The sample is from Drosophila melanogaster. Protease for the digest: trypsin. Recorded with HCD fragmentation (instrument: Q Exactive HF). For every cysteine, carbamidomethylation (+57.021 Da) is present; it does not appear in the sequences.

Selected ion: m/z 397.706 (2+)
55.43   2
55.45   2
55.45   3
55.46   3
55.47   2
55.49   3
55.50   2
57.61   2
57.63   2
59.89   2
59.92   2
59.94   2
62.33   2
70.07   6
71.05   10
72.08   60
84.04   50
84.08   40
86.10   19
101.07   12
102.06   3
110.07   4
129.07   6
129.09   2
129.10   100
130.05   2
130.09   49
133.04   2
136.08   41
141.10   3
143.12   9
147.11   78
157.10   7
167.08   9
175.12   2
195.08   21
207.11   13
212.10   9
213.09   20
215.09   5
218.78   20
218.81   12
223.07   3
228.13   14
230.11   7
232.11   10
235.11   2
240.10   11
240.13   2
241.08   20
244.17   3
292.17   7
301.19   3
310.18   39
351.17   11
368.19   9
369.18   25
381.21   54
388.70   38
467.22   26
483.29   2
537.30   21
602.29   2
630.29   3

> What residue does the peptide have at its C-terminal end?
Lysine, symbol K.

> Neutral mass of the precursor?
Subtract 1.00728 from the m/z and multiply the result by 2: 793.397 Da.

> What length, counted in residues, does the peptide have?
7 residues long.

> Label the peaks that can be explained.
y1+ (147.11), y2+ (310.18), y3+ (381.21), y5+ (537.30), y1-H2O+ (129.10), y1-NH3+ (130.09), y2-H2O+ (292.17), b2-H2O+ (240.10), b2-NH3+ (241.08), b5-H2O+ (467.22), b6-H2O+ (630.29), a1+ (101.07), a2+ (230.11), precursor-H2O++ (388.70), internal GV (157.10), internal AY-CO (207.11), internal GVA (228.13), internal AY (235.11), imm(V) (72.08), imm(E-H2O) (84.04), imm(K-NH3) (84.08), imm(E) (102.06), imm(Y) (136.08)

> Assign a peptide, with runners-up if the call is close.
1) QEGVAYK - firm

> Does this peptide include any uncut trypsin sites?
No site was missed.

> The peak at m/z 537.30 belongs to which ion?
It is y5+ at m/z 537.30: the last 5 residues (GVAYK), charge 1+.

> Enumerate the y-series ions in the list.
y1, y2, y3 and y5.